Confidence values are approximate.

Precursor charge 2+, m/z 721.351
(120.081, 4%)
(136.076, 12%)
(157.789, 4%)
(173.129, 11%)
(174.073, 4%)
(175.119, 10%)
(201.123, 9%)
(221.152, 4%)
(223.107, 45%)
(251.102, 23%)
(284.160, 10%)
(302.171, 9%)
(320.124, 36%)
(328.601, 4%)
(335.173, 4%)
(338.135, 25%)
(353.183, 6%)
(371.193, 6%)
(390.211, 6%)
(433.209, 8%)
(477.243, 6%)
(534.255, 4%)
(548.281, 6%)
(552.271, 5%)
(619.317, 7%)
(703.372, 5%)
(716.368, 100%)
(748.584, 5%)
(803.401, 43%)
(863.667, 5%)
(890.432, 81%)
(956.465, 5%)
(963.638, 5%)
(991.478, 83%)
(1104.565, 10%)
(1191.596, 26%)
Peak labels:
136.08  Y immonium
173.13  internal SL-CO
175.12  y1
201.12  internal SL
223.11  a2
251.10  b2
284.16  internal SLT-H2O
302.17  internal SLT
320.12  b3-H2O
338.14  b3
390.21  y4
433.21  b4-H2O
477.24  y5
534.26  b5-H2O
548.28  y6
552.27  b5
619.32  y7
716.37  y8
803.40  y9
890.43  y10
991.48  y11
1104.57  y12
1191.60  y13
Leading candidate: SYSLTSSPAASGSAR (99%)
Mods: none; Molecular formula: C59H96N18O24; Matched intensity: 90%; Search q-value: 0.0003; Observed mass: 1440.687 Da

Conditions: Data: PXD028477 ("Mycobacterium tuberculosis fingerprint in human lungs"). Species in the dataset: Homo sapiens and Mycobacterium tuberculosis H37Rv. Sample details: material: exhaled breath condensate; extract: total protein, trypsin digest. Proteins were subjected to digestion with trypsin. Instrument of acquisition: Q Exactive HF-X.